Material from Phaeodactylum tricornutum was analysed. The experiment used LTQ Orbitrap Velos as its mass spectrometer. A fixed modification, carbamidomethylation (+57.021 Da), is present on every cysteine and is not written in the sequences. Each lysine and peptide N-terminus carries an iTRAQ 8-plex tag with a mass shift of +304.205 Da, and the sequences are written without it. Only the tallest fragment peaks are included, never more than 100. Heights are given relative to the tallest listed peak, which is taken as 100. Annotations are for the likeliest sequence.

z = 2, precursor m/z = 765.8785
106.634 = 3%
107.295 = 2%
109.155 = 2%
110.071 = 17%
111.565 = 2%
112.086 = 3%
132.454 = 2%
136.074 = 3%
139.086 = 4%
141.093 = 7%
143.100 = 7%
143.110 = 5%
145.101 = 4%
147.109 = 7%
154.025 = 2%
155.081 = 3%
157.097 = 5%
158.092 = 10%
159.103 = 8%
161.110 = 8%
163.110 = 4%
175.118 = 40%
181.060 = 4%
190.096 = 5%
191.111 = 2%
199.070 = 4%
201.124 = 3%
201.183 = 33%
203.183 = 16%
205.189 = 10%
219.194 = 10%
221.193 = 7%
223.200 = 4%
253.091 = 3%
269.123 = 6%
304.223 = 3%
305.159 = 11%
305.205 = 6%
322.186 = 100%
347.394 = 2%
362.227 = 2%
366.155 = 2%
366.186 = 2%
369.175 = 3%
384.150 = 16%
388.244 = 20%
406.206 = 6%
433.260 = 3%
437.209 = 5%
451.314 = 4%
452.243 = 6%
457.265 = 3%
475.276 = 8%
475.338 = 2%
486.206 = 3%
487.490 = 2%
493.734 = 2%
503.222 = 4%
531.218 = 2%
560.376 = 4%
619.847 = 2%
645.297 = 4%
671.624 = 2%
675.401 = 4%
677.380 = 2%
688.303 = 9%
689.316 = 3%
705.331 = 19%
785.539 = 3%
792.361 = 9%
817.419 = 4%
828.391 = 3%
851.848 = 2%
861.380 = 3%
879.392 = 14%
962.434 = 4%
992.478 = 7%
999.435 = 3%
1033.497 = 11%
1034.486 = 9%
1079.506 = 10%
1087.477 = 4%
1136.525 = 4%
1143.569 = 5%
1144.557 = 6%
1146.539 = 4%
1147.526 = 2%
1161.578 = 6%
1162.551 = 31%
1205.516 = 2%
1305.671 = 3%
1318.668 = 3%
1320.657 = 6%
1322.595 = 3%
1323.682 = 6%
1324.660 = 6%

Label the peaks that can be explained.
322.186 [y2], 175.118 [y1], 705.331 [y6], 384.150 [int PGND], 879.392 [y8], 305.159 [y2-NH3], 158.092 [y1-NH3], 1079.506 [y10], 688.303 [y6-NH3], 792.361 [y7], 475.276 [b2-CH4SO], 992.478 [y9], 269.123 [int PGN], 452.243 [b1], 437.209 [y3], 675.401 [b4-CH4SO], 112.086 [imm. R-NH3], 689.316 [y6-NH3 iso1], 861.380 [y8-H2O], 531.218 [int PGNDF]

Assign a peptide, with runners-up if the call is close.
  M(+15.99)SISSPGNDFR [0.99]

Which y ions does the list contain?
y1, y2, y3, y6, y7, y8, y9 and y10.

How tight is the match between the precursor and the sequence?
Theory gives m/z 765.8798; the error is then -1.7 ppm.

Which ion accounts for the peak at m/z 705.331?
mz=705.331; ion=y6; description=the last 6 residues (PGNDFR), charge 1+